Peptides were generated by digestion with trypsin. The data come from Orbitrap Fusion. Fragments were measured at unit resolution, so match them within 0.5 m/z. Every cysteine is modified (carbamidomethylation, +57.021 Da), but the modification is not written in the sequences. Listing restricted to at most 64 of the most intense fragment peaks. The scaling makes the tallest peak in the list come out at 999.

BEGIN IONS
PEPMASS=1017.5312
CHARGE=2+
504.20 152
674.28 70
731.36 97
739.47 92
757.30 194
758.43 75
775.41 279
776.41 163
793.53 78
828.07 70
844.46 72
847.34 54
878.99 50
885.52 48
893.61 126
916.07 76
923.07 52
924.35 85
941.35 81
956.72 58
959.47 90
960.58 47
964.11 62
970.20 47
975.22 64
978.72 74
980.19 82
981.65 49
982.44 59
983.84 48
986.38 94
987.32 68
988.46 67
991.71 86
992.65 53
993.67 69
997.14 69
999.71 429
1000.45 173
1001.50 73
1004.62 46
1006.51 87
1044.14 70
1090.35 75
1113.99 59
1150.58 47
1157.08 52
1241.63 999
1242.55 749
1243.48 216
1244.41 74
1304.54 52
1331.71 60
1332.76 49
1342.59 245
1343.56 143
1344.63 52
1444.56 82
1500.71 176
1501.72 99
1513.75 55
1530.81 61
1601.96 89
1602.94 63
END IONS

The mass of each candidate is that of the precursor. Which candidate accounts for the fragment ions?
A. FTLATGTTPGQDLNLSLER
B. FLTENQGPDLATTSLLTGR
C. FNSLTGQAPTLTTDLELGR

FTLATGTTPGQDLNLSLER, labeled A. Ion types: b and y; matched: 11 for A, 1 for B and 2 for C.

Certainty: very strong
Ions assigned: y4 (504.20); b7-18 (674.28); y6 (731.36); b8-18 (775.41); b8-18 M+1 (776.41); y7 (844.46); y17(2+) (893.61); y8 (959.47); y8 M+1 (960.58); y11 (1241.63); y11 M+1 (1242.55); y12 (1342.59); y12 M+1 (1343.56); y14 (1500.71); y14 M+1 (1501.72); b15-17 (1513.75); b15 (1530.81); y15 (1601.96); y15 M+1 (1602.94)